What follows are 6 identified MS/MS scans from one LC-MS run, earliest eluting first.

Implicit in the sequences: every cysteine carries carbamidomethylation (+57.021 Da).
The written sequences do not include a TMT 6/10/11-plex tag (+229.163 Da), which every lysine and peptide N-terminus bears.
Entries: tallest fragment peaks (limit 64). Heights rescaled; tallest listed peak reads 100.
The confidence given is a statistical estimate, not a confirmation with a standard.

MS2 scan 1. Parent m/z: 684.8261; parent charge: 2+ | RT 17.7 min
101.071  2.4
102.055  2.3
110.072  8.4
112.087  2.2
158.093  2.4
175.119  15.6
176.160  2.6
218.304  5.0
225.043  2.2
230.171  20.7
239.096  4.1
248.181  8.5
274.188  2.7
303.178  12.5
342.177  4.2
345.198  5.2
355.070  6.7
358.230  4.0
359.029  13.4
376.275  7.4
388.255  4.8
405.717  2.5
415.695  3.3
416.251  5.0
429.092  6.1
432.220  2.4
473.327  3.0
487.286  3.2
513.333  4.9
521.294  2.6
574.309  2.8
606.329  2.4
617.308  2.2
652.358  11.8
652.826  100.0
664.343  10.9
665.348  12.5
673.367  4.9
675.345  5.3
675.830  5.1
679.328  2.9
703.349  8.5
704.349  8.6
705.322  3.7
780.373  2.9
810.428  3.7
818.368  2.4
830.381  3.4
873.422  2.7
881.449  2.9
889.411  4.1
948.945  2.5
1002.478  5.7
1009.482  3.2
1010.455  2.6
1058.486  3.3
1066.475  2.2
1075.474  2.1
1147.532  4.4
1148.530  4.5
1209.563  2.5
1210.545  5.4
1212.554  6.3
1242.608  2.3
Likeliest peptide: WASM(+15.99)SEEQR
Match probability: 99%
Error: +2.5 ppm | Bond coverage: 5 of 8 | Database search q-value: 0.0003 | Protein: Tyrosine-protein kinase BAZ1B (Baz1b, A6J0E2) | Organism: Rattus norvegicus
Peak identities: 101.071 [Q immonium]; 102.055 [E immonium]; 112.087 [R-NH3 immonium]; 158.093 [y1-NH3]; 175.119 [y1]; 230.171 [cleaved tag]; 303.178 [y2]; 388.255 [a1]; 416.251 [b1]; 432.220 [y3]; 487.286 [b2]; 652.826 [prec-CH4SO 2+]; 703.349 [b4-H2O]; 818.368 [y7-CH4SO]; 1002.478 [b7-CH4SO]; 1066.475 [b7]

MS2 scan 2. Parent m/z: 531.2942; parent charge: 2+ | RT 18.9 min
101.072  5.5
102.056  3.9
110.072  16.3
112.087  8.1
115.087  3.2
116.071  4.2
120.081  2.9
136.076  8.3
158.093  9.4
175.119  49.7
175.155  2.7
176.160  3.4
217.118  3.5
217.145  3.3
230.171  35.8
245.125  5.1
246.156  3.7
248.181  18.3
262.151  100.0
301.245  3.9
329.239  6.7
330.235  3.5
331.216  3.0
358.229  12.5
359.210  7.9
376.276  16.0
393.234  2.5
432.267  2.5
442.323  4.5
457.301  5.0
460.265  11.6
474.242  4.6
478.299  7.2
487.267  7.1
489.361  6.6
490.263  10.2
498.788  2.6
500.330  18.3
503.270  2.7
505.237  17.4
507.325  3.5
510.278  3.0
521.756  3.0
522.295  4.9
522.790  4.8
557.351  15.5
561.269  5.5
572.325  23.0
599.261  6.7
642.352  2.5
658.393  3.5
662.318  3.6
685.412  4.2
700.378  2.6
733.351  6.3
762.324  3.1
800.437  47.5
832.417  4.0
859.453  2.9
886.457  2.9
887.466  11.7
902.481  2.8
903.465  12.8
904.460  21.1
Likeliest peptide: QVDLDSR
Match probability: 95%
Error: +2.1 ppm | Bond coverage: 6 of 6 | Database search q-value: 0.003 | Protein: RCR-type E3 ubiquitin transferase (Mycbp2, A0A8I6A2N3) | Organism: Rattus norvegicus
Peak identities: 101.072 [Q immonium]; 112.087 [R-NH3 immonium]; 158.093 [y1-NH3]; 175.119 [y1]; 230.171 [cleaved tag]; 245.125 [y2-NH3]; 262.151 [y2]; 330.235 [a1]; 358.229 [b1]; 457.301 [b2]; 490.263 [y4]; 572.325 [b3]; 685.412 [b4]; 800.437 [b5]; 887.466 [b6]

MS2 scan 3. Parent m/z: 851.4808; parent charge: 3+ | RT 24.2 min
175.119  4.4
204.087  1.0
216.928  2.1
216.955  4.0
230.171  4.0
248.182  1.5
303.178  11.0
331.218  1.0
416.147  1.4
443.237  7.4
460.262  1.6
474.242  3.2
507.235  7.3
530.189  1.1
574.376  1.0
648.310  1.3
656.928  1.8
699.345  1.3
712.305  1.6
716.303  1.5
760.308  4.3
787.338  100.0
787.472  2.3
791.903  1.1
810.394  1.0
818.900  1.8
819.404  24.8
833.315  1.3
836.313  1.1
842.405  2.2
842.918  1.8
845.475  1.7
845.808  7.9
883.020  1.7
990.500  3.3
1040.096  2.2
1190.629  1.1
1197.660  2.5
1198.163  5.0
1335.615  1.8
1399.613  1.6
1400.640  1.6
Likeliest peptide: EDNSIHWERPQKPTK
Match probability: 90%
Error: +3.5 ppm | Bond coverage: 4 of 14 | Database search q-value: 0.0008
Peak identities: 230.171 [cleaved tag]; 331.218 [a1]; 474.242 [b2]; 574.376 [y3]; 656.928 [y7 2+]; 845.475 [prec-H2O 3+]; 845.808 [prec-NH3 3+]; 883.020 [y10 2+]; 1040.096 [y13 2+]

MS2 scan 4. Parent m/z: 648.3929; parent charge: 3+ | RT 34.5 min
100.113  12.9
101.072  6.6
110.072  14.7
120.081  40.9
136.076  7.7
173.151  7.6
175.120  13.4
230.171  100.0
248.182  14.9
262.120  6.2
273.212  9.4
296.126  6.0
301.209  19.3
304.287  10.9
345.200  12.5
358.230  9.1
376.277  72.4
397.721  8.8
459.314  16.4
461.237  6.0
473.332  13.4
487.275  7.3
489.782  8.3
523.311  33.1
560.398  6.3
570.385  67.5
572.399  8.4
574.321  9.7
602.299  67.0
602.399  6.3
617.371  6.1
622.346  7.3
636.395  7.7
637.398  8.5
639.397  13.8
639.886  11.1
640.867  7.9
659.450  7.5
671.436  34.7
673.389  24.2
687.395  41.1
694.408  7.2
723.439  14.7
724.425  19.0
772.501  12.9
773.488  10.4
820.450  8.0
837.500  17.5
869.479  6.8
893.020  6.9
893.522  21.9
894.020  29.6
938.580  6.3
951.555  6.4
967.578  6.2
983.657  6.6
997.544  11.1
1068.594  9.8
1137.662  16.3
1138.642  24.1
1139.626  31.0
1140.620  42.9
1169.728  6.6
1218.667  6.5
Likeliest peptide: AGEDPAVFKPPK
Match probability: 99%
Error: +3.7 ppm | Bond coverage: 7 of 11 | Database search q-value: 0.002
Peak identities: 120.081 [F immonium]; 230.171 [cleaved tag]; 273.212 [a1]; 301.209 [b1]; 358.230 [b2]; 376.277 [y1]; 473.332 [y2]; 487.275 [b3]; 570.385 [y3]; 602.299 [b4]; 671.436 [y8 2+]; 687.395 [b9 2+]

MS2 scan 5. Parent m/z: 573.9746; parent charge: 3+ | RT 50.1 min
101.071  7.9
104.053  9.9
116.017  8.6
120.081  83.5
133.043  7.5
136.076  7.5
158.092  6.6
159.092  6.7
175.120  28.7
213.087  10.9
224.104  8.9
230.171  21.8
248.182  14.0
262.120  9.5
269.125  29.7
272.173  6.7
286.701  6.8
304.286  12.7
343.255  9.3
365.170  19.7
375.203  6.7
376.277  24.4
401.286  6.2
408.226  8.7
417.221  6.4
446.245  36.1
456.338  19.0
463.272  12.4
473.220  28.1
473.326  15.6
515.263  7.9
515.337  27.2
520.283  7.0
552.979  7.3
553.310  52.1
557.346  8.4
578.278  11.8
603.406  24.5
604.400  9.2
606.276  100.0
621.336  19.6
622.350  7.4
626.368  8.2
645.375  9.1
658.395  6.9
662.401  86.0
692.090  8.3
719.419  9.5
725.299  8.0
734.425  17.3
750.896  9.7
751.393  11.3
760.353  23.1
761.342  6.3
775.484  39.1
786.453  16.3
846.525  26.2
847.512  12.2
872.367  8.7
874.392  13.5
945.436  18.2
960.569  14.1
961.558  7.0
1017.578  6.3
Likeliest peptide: TDCPGNALFNLLR
Match probability: 99%
Error: +2.5 ppm | Bond coverage: 10 of 12 | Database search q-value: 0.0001
Peak identities: 120.081 [F immonium]; 133.043 [C(cam) immonium]; 158.092 [y1-NH3]; 175.120 [y1]; 230.171 [cleaved tag]; 262.120 [internal-FN]; 269.125 [internal-PGN]; 375.203 [internal-LFN]; 401.286 [y3]; 446.245 [b2]; 515.337 [y4]; 578.278 [a3]; 606.276 [b3]; 645.375 [y5-NH3]; 662.401 [y5]; 760.353 [b5]; 775.484 [y6]; 846.525 [y7]; 874.392 [b6]; 945.436 [b7]; 960.569 [y8]; 1017.578 [y9]

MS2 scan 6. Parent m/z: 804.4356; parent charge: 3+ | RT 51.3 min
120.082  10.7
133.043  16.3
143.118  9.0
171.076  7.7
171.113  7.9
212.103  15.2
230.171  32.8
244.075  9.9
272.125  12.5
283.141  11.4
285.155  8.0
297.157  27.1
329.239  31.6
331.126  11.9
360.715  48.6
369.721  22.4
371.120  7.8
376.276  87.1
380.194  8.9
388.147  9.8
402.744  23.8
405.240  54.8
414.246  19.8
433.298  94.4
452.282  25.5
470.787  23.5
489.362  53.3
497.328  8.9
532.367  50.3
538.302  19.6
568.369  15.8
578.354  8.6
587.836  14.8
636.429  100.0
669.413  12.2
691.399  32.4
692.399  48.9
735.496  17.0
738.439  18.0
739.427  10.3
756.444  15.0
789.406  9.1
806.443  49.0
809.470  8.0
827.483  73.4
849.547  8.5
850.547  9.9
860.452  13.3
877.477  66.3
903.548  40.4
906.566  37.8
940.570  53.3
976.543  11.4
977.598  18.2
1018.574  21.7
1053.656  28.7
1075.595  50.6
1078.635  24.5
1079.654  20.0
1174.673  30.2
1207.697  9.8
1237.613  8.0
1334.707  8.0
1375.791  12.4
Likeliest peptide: VSQFLVDGVCTVANCVGK
Match probability: 99%
Error: +4.0 ppm | Bond coverage: 14 of 17 | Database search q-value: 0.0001
Peak identities: 120.082 [F immonium]; 133.043 [C(cam) immonium]; 230.171 [cleaved tag]; 272.125 [internal-VDG]; 285.155 [internal-VAN]; 329.239 [b1]; 376.276 [y1]; 433.298 [y2]; 532.367 [y3]; 691.399 [b4]; 692.399 [y4]; 789.406 [y5-NH3]; 806.443 [y5]; 860.452 [y6-NH3]; 877.477 [y6]; 903.548 [b6]; 976.543 [y7]; 1018.574 [b7]; 1075.595 [b8]; 1174.673 [b9]; 1237.613 [y9]; 1334.707 [b10]
Further peaks fit a co-eluting peptide: VPAATSAIITNDGIGINPAQTAGNVFLK (4+), giving 489.362 [y2]; 497.328 [b3]; 568.369 [b4]; 636.429 [y3]; 669.413 [b5]; 735.496 [y4]; 756.444 [b6]; 827.483 [b7]; 906.566 [y6]; 940.570 [b8]; 977.598 [y7]; 1053.656 [b9]

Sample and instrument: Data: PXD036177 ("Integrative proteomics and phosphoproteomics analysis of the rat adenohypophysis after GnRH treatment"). The sample material stems from Rattus norvegicus. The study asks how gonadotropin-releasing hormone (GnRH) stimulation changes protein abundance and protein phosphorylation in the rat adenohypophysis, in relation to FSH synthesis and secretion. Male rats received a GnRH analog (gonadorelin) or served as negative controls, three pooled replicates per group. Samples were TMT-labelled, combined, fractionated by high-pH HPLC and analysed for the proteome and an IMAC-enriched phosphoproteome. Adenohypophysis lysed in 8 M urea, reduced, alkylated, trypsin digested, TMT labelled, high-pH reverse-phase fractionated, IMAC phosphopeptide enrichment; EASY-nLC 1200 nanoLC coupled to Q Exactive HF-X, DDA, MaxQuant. Sample details: material: adenohypophysis; multiplexed conditions: negative control and GnRH (gonadorelin) treated. The protease here was trypsin. Peptide fragmentation: HCD.